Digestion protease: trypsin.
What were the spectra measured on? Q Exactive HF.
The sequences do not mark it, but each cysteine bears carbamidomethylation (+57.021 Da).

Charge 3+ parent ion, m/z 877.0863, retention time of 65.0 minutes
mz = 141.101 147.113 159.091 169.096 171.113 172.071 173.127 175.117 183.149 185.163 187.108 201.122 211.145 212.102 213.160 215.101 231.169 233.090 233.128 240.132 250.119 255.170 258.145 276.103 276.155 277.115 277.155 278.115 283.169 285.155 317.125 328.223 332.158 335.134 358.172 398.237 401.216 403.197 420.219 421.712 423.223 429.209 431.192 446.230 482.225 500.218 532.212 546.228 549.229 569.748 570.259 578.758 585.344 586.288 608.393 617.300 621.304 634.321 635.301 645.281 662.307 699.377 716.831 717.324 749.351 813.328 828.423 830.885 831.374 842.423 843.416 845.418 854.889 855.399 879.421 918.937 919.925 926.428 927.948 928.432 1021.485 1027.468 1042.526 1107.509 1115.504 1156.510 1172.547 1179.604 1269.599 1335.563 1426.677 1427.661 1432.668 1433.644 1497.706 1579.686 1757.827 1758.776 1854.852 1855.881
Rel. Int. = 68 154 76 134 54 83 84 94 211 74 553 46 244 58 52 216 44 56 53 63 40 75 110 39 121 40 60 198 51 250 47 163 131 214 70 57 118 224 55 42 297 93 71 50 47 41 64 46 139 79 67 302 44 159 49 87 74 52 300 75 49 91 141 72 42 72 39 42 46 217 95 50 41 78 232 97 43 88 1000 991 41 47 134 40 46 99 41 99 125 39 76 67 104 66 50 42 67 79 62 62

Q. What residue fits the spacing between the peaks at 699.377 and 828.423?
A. The interval measures 129.046 and matches glutamate (E), residue mass 129.043.

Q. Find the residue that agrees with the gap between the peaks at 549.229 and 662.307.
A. The separation is 113.078, consistent with leucine or isoleucine (L/I) at residue mass 113.084.

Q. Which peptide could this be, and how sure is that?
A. {"DVYNGLLPPYASCHLTELYFEK": 0.99}

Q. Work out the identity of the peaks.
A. 147.113 = y1; 276.155 = y2; 423.223 = y3; 586.288 = y4; 699.377 = y5; 828.423 = y6; 1042.526 = y8; 1179.604 = y9; 1426.677 = y11; 1497.706 = y12; 749.351 = y12²⁺; 830.885 = y13²⁺; 1757.827 = y14; 879.421 = y14²⁺; 1854.852 = y15; 927.948 = y15²⁺; 215.101 = b2; 549.229 = b5; 662.307 = b6; 258.145 = y2-H2O; 918.937 = y15-H2O²⁺; 532.212 = b5-NH3; 645.281 = b6-NH3; 1432.668 = b13-H2O; 1433.644 = b13-NH3; 187.108 = a2; 634.321 = a6; 285.155 = internal NGL; 332.158 = internal PYA; 335.134 = internal YNG; 398.237 = internal NGLL

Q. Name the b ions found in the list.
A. b2, b5 and b6.

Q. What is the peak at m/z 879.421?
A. The peak at m/z 879.421 belongs to y14²⁺, i.e. the last 14 residues (PYASCHLTELYFEK), charge 2+.

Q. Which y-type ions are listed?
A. y1, y2, y3, y4, y5, y6, y8, y9, y11, y12, y13, y14 and y15.